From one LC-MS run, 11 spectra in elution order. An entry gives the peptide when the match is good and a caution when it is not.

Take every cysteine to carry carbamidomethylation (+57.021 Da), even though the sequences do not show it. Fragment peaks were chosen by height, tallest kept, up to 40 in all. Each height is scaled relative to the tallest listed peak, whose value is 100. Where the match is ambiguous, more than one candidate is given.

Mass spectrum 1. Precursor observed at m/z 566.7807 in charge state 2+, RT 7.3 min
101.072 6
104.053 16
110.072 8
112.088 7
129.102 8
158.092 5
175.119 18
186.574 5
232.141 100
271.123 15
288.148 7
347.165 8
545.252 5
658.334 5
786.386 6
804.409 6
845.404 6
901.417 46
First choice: MRQEIQN(+0.98)GR
Certainty: 0.99
Monoisotopic mass: 1131.5455 Da
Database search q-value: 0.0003
Order taken from the database: M1-R2, Q3-E4
Peak annotations: Imm-Q (101.072) | Imm-M (104.053) | Imm-R-NH3 (112.088) | y1-NH3+ (158.092) | y1+ (175.119) | y2+ (232.141) | b2-NH3+ (271.123) | b2+ (288.148) | y3+ (347.165) | b4+ (545.252) | b5+ (658.334) | b6+ (786.386) | y7+ (845.404) | b7+ (901.417)

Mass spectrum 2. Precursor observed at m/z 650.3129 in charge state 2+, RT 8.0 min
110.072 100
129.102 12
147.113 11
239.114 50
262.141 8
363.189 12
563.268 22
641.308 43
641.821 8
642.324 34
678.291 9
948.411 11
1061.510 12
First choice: HTIAQAN(+0.98)AETDK
Certainty: 0.98
Monoisotopic mass: 1298.6103 Da
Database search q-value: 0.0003
Order taken from the database: H1-T2, A4-A6, A8-E9
Peak annotations: Imm-H (110.072) | y1-H2O+ (129.102) | y1+ (147.113) | b2+ (239.114) | y2+ (262.141) | y3+ (363.189) | y5+ (563.268) | p-H2O++ (641.308) | y6+ (678.291) | y9+ (948.411) | y10+ (1061.510)

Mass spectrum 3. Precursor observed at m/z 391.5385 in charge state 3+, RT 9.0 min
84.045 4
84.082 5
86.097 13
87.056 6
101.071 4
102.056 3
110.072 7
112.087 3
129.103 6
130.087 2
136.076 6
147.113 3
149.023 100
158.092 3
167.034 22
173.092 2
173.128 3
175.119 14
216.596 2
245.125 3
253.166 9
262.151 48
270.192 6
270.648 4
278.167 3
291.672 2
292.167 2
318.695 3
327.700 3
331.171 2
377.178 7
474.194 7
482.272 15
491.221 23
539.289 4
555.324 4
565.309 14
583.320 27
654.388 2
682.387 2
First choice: LRPDTVNN(+0.98)SR
Certainty: 0.99
Monoisotopic mass: 1171.5945 Da
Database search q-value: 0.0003
Order taken from the database: L1-R2, P3-D4
Peak annotations: Imm-L/I (86.097) | Imm-N (87.056) | Imm-R-NH3 (112.087) | y1-NH3+ (158.092) | y1+ (175.119) | y2-NH3+ (245.125) | b2-NH3+ (253.166) | y2+ (262.151) | b2+ (270.192) | b5++ (292.167) | y3+ (377.178) | y4-NH3+ (474.194) | b4+ (482.272) | y4+ (491.221) | a5+ (555.324) | b5-H2O+ (565.309) | b5+ (583.320) | b6+ (682.387)

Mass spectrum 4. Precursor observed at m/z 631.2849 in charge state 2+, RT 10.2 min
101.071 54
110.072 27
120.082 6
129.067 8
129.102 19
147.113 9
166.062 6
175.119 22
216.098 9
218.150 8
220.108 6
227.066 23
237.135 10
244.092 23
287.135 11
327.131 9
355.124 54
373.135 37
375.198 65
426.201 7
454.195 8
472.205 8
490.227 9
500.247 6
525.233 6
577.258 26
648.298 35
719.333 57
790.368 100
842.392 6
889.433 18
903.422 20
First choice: EDQVAAASN(+0.98)AER
Certainty: 0.99
Monoisotopic mass: 1260.5582 Da
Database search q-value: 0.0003
Order taken from the database: E1-Q3, A10-E11
Peak annotations: Imm-Q (101.071) | y1+ (175.119) | int(DQ-CO) (216.098) | b2-H2O+ (227.066) | int(DQ) (244.092) | y2-NH3+ (287.135) | b3-H2O+ (355.124) | b3+ (373.135) | y3+ (375.198) | b4-H2O+ (454.195) | b4+ (472.205) | y4+ (490.227) | y10-H2O++ (500.247) | b5-H2O+ (525.233) | y5+ (577.258) | y6+ (648.298) | y7+ (719.333) | y8+ (790.368) | y9+ (889.433)

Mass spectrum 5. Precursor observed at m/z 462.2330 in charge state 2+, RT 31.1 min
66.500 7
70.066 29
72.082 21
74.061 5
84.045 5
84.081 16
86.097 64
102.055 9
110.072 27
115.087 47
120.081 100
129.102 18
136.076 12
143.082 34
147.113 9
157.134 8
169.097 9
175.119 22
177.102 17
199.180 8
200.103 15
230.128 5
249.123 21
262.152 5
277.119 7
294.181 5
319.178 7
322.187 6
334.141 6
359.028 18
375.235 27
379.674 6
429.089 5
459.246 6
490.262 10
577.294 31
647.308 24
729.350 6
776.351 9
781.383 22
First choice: AAGFSN(+0.98)LSR
Certainty: 0.99
Monoisotopic mass: 922.4508 Da
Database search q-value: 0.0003
Order taken from the database: none
Peak annotations: Imm-L/I (86.097) | a2+ (115.087) | Imm-F (120.081) | b2+ (143.082) | y1+ (175.119) | b3+ (200.103) | y2+ (262.152) | y3+ (375.235) | y4+ (490.262) | y5+ (577.294) | y7+ (781.383)

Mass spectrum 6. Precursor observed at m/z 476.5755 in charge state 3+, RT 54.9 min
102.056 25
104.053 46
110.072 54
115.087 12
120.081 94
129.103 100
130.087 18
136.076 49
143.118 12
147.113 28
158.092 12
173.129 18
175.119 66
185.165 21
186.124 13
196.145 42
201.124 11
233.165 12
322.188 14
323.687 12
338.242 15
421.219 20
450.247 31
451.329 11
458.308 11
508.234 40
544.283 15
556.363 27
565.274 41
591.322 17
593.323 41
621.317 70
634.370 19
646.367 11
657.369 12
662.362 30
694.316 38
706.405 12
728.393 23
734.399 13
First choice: RMYGLLEN(+0.98)QFR
Certainty: 0.98
Monoisotopic mass: 1426.7027 Da
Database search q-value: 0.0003
Order taken from the database: R1-G4
Peak annotations: Imm-E (102.056) | Imm-M (104.053) | Imm-F (120.081) | Imm-Y (136.076) | y1-NH3+ (158.092) | y1+ (175.119) | y2+ (322.188) | y3+ (450.247) | b4+ (508.234) | y4+ (565.274) | a5+ (593.323) | b5+ (621.317) | y5+ (694.316) | a6+ (706.405) | b6+ (734.399)

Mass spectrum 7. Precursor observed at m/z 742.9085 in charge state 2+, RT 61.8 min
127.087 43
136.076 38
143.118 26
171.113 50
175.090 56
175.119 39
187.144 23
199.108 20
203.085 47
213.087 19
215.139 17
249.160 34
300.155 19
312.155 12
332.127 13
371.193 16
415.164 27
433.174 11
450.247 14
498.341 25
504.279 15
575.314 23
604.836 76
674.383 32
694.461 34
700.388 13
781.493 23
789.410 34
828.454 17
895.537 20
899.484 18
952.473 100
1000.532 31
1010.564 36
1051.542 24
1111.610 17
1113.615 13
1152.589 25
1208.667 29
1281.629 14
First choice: GLEALTAQHLGAFR via the M+1 peak
Certainty: 0.99
Monoisotopic mass: 1482.7943 Da
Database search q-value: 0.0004
Order taken from the database: G1-L2, H9-L10, G11-F13
Peak annotations: a2+ (143.118) | b2+ (171.113) | y1+ (175.119) | b3+ (300.155) | b4+ (371.193) | y4+ (450.247) | y6+ (700.388) | y7+ (828.454) | y8+ (899.484) | y9+ (1000.532) | y10+ (1113.615)

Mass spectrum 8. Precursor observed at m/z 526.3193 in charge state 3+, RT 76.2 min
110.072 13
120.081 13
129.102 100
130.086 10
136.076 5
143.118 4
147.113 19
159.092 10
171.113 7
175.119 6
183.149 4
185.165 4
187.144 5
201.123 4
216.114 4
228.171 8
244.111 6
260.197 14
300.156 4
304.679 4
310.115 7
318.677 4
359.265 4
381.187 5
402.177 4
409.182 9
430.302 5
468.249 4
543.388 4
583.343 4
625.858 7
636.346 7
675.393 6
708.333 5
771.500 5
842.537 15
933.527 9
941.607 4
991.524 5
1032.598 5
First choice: VKVN(+0.98)GHVAEVLAVLK
Certainty: 0.95
Monoisotopic mass: 1575.9348 Da
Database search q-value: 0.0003
Order taken from the database: V1-K2, N4-H6
Peak annotations: Imm-H (110.072) | y1-H2O+ (129.102) | y1-NH3+ (130.086) | y1+ (147.113) | b2+ (228.171) | y2+ (260.197) | int(VAE) (300.156) | int(N(+0.98)GH) (310.115) | b6++ (318.677) | y3+ (359.265) | int(VN(+0.98)GH) (409.182) | y4+ (430.302) | b9++ (468.249) | y5+ (543.388) | y12++ (625.858) | b6+ (636.346) | y13++ (675.393) | y7+ (771.500) | y8+ (842.537) | y9+ (941.607)

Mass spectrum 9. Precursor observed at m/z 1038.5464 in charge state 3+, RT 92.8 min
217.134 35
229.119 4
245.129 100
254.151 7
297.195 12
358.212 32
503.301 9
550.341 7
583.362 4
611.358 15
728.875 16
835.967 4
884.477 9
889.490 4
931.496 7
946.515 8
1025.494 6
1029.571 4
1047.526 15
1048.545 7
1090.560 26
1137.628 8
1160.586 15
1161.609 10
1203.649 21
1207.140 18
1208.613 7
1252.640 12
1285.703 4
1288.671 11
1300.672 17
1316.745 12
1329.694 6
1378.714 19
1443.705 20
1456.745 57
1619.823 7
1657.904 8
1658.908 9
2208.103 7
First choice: PFIPGVPAKPASANFYPAGATQAEVEAWVK
Certainty: 0.90
Monoisotopic mass: 3112.6022 Da
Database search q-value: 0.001
Order taken from the database: P1-F2, P4-V6, P7-F15, P17-A18, G19-A20, T21-Q22, A23-E26, A27-K30
Peak annotations: a2+ (217.134) | int(EV) (229.119) | b2+ (245.129) | int(PGV) (254.151) | int(PAK) (297.195) | b3+ (358.212) | y4+ (503.301) | int(PGVPAK) (550.341) | a6+ (583.362) | b6+ (611.358) | y14++ (728.875) | y8+ (931.496) | y10+ (1160.586) | y12+ (1288.671) | y27++ (1378.714) | y14+ (1456.745) | y15+ (1619.823) | b16+ (1657.904) | b16+ M+1 (1658.908)

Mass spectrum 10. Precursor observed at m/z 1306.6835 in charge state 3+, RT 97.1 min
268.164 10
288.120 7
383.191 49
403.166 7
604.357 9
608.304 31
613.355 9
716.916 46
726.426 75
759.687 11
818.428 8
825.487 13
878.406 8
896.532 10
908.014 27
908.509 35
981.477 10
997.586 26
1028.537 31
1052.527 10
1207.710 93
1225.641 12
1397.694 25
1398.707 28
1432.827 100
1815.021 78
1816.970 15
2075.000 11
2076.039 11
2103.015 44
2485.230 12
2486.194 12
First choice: LELDNADGQLRPGMSASAYIPLGDPGAPITAVPAAALQR via the M+1 peak
Certainty: 0.60
Peak annotations: int(PLG) (268.164) | int(PLGD) (383.191) | y12++ (604.357) | y15++ (716.916) | y7+ (726.426) | y8+ (825.487) | b17++ (878.406) | y9+ (896.532) | y19++ (908.014) | y19++ M+1 (908.509) | y10+ (997.586) | y12+ (1207.710) | b11+ (1225.641) | y15+ (1432.827) | y19+ (1815.021) | b20+ (2103.015) | b24+ (2485.230)

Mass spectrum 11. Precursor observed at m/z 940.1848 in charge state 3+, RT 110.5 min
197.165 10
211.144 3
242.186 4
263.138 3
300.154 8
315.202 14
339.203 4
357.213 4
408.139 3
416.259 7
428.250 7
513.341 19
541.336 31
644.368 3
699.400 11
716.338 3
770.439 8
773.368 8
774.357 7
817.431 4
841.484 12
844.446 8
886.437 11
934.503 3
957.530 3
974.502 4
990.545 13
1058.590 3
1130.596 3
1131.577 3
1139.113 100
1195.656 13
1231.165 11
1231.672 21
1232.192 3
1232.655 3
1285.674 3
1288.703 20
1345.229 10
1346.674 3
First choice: KLDALPAELRPEQASQLLAEVEGALR via the M+1 peak
Certainty: 0.90
Monoisotopic mass: 2816.5396 Da
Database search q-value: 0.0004
Order taken from the database: P6-E8, L9-L17, A19-E20, V21-E22, G23-R26
Peak annotations: int(LP) (211.144) | b2+ (242.186) | int(LDA) (300.154) | b3-H2O+ (339.203) | b3+ (357.213) | y4+ (416.259) | b4+ (428.250) | a5+ (513.341) | b5+ (541.336) | y6+ (644.368) | y8+ (844.446) | y9+ (957.530) | y18++ (990.545) | y21-NH3++ (1130.596) | y21++ (1139.113) | y22++ (1195.656) | y23++ (1231.165) | y23++ M+1 (1231.672) | y24++ (1288.703) | y25++ (1345.229)

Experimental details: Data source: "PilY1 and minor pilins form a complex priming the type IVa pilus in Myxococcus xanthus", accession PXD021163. The biological material was derived from Myxococcus xanthus DK 1622. Conditions of this sample: strain: DK1622 derivative. Digested with trypsin. The spectra were recorded on Q Exactive.